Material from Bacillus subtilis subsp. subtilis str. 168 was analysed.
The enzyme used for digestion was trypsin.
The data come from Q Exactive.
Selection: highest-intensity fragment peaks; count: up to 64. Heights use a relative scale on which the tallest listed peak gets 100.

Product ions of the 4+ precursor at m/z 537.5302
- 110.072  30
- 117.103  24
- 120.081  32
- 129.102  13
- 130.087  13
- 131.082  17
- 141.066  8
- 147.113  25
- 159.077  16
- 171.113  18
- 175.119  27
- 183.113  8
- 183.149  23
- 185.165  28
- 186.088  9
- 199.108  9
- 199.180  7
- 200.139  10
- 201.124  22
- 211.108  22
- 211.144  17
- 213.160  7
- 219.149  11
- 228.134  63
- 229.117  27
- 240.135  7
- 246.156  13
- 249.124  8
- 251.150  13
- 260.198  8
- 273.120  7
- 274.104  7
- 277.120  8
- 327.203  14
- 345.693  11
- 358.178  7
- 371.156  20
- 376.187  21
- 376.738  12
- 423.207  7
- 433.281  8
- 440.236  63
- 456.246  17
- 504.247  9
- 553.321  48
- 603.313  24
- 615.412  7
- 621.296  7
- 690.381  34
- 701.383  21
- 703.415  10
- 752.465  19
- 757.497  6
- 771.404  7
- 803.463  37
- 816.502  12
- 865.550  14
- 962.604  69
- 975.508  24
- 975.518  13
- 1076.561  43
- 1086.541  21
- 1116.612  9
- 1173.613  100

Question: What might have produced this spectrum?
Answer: VQVEFVSANPTGDLHLGHAR
ID confidence: near certain

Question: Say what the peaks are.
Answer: imm. H 110.072; imm. F 120.081; int SA-CO 131.082; int SA-H2O 141.066; int SA 159.077; int LG 171.113; y1 175.119; int AN 186.088; int PT 199.108; a2 200.139; int VE-CO 201.124; b2-NH3 211.108; b2 228.134; int VE 229.117; y2 246.156; int EF-CO 249.124; int LH 251.150; int SAN 273.120; int TGD 274.104; int EF 277.120; b3 327.203; y6 2+ 345.693; int VEF-H2O 358.178; int PTGD 371.156; int VEF 376.187; y4-NH3 423.207; y4 440.236; b4 456.246; int QVEF 504.247; y5 553.321; b5 603.313; int PTGDLH 621.296; y6 690.381; b7-H2O 771.404; y7 803.463; y9 975.508; y10 1076.561; y11 1173.613

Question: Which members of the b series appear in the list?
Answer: b2, b3, b4 and b5.

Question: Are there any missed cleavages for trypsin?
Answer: Missed sites: 0.

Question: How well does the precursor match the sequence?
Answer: theoretical_mz=537.5303; error=-0.1 ppm.

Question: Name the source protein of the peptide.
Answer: Arginine--tRNA ligase (argS, P46906), residues 125 to 144.